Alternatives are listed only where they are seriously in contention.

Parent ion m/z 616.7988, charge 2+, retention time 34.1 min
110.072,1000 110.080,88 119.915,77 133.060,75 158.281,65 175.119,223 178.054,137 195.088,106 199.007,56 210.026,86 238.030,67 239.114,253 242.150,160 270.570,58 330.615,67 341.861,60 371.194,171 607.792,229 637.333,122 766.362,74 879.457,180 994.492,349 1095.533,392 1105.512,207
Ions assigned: y1 175.119, y5 637.333, y7 879.457, y8 994.492, y9 1095.533, b2 239.114, precursor-H2O(2+) 607.792, immonium H 110.072
Candidate sequences:
1. HTDLEYAVER (near certain, 99%)
Modified residues: none; Precursor error: -0.2 ppm; Intensity explained: 64%; Precursor neutral mass: 1231.583 Da

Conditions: Proteolysis: trypsin. Instrument used: Q Exactive. Fragmentation used: HCD.